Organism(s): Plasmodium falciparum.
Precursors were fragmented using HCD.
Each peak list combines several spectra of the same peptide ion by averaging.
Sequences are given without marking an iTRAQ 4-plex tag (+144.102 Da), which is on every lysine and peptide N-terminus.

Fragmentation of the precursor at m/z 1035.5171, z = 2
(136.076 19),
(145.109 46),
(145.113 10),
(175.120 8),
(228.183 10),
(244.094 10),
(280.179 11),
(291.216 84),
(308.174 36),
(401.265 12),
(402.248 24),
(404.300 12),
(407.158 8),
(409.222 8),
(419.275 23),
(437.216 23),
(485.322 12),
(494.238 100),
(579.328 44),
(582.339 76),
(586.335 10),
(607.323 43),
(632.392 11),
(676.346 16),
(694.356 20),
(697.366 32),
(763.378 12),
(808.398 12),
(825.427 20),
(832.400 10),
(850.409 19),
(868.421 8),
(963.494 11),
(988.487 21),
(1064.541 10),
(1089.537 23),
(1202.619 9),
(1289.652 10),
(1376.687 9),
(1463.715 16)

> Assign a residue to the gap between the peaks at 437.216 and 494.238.
The match is glycine (G): gap 57.022, residue mass 57.021.

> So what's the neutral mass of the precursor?
From (m/z − 1.00728) × 2 we get 2069.020 Da.

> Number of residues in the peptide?
Residue count: 15.

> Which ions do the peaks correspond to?
b3 at 494.238; y1 at 291.216; y3 at 582.339; intact tag at 145.109; a4 at 579.328; b4 at 607.323; b1 at 308.174; y4 at 697.366; y2-NH3 at 402.248; b2 at 437.216; y2 at 419.275; y7 at 1089.537; y6 at 988.487; y5 at 825.427; b5 at 694.356; b7-H2O at 850.409; immonium Y at 136.076; b5-H2O at 676.346; y11 at 1463.715; y2-H2O at 401.265; y5-NH3 at 808.398; b6-H2O at 763.378; b8-H2O at 963.494; a1 at 280.179; y9 at 1289.652; internal-QD at 244.094; b9-H2O at 1064.541; y10 at 1376.687; y8 at 1202.619; b7 at 868.421; a2 at 409.222; internal-YQD at 407.158

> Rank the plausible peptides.
1. YEGISSSLTYQDYQK 0.99